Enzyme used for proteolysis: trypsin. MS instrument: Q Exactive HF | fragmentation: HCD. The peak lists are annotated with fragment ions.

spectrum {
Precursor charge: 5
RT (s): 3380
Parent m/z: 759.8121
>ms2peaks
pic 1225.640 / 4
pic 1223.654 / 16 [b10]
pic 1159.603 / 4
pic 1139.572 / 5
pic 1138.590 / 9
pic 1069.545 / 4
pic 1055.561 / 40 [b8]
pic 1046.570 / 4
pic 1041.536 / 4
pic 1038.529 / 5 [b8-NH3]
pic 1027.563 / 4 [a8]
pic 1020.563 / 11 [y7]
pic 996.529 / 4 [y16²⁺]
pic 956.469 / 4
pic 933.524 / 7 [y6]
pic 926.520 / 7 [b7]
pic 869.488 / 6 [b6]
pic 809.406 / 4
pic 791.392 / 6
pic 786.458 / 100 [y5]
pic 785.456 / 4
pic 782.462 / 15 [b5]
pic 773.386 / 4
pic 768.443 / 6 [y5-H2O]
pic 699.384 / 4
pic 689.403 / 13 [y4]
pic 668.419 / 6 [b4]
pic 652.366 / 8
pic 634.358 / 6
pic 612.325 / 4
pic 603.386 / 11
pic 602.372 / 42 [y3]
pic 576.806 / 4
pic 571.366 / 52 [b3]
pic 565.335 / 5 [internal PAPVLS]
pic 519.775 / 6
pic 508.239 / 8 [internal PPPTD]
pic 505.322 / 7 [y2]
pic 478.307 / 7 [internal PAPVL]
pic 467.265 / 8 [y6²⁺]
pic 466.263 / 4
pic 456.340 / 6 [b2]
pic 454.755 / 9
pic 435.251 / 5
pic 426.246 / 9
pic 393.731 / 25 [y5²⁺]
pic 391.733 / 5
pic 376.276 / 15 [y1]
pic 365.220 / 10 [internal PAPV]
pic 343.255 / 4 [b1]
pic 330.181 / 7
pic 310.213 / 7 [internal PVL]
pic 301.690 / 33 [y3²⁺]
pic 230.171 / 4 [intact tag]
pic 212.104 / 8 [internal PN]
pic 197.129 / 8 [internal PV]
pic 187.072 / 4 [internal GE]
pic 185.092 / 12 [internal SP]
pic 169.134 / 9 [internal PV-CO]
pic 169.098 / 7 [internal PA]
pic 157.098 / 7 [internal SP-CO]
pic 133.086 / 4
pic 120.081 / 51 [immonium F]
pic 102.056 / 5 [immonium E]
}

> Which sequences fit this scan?
[+229.1629]-ILDPNSGEPAPVLSSPPPTDLSTFLSFPSPEK[+229.1629]
Certainty: firm

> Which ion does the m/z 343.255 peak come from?
The peak at m/z 343.255 comes from b1, that is, the first residue (I), charge 1+.